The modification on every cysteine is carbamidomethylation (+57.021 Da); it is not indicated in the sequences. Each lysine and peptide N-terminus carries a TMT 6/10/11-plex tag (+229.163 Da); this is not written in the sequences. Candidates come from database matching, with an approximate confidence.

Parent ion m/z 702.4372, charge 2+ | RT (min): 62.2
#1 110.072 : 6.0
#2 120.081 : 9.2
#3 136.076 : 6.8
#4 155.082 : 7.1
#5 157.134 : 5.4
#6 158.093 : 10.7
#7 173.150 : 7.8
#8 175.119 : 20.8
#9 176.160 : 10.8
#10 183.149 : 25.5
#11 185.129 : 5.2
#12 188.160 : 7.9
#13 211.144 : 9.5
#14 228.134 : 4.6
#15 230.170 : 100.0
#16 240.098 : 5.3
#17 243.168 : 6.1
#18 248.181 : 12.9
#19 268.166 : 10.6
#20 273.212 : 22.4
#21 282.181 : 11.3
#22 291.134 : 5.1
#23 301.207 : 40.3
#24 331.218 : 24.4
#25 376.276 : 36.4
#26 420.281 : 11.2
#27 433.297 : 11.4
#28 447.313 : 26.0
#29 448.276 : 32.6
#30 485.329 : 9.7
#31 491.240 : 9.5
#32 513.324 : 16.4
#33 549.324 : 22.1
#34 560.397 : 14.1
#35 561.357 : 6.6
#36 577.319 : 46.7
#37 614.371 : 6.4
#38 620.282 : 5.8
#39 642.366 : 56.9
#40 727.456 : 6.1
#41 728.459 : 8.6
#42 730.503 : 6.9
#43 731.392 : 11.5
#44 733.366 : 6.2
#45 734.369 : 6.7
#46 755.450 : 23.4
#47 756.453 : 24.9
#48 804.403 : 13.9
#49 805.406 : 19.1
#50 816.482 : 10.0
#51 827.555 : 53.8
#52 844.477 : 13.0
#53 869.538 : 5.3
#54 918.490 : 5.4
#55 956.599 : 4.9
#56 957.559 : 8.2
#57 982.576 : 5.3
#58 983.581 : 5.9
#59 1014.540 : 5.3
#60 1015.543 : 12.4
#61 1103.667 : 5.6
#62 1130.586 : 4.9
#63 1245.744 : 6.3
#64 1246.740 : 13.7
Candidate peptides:
1) AFEPGLLAK: 99%
Monoisotopic mass: 1402.8590 Da; Precursor mass error: +0.6 ppm; Intensity explained: 50%; Backbone bonds with an ion: 8 of 8; Precursor neutral mass: 1402.860 Da; Residues the ladder does not order: none
Fragment annotation: 376.276 y1 | 447.313 y2 | 560.397 y3 | 730.503 y5 | 827.555 y6 | 956.599 y7 | 1103.667 y8 | 301.207 b1 | 448.276 b2 | 577.319 b3 | 731.392 b5 | 844.477 b6 | 957.559 b7 | 273.212 a1 | 420.281 a2 | 549.324 a3 | 816.482 a6 | 268.166 internal-PGL | 120.081 immonium F | 230.170 intact tag

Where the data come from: Material from Synechococcus elongatus PCC 7942 = FACHB-805 was analysed. Experimental condition: strain: PCC 7942. Protein digestion was performed with trypsin. The instrument used was Q Exactive HF.